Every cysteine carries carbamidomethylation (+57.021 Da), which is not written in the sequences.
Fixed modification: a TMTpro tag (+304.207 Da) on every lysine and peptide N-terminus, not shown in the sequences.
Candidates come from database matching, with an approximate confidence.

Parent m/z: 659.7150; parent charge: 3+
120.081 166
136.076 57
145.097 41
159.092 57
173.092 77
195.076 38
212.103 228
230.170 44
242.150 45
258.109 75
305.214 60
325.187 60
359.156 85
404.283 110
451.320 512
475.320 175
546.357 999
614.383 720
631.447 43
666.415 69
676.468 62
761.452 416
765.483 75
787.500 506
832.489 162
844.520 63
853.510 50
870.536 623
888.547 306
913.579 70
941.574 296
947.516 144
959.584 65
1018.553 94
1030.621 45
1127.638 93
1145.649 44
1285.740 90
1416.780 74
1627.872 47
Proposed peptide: VAALQTAADAFYK [near certain]
Modifications: only the fixed ones
Precursor mass error: +0.2 ppm
Explained intensity: 85%
Backbone bonds with an ion: 11 of 12
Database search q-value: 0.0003
Protein's organism: Rattus norvegicus
Neutral mass: 1976.123 Da
Order not fixed by the main ion series: L4-Q5
Identified fragments:
120.081 166 immonium F
136.076 57 immonium Y
145.097 41 TA-28 internal
159.092 57 unknown
173.092 77 TA internal
195.076 38 unknown
212.103 228 unknown
230.170 44 unknown
242.150 45 LQ internal
258.109 75 AAD internal
305.214 60 intact tag
325.187 60 unknown
359.156 85 TAAD internal
404.283 110 b1
451.320 512 y1
475.320 175 b2
546.357 999 b3
614.383 720 y2
631.447 43 unknown
666.415 69 unknown
676.468 62 unknown
761.452 416 y3
765.483 75 unknown
787.500 506 b5
832.489 162 y4
844.520 63 unknown
853.510 50 unknown
870.536 623 b6-18
888.547 306 b6
913.579 70 unknown
941.574 296 b7-18
947.516 144 y5
959.584 65 b7
1018.553 94 y6
1030.621 45 b8
1127.638 93 b9-18
1145.649 44 b9
1285.740 90 unknown
1416.780 74 unknown
1627.872 47 unknown

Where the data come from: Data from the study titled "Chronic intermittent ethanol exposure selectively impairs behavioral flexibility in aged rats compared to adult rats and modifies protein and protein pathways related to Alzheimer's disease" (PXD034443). Derived from Rattus norvegicus. The sample: material: hippocampus; time: aged (70 weeks old at start); tmt mix: ethanol gavage and water gavage rats; fraction: 13. Enzymatic digestion was performed using trypsin. Mass spectrometer: Q Exactive HF.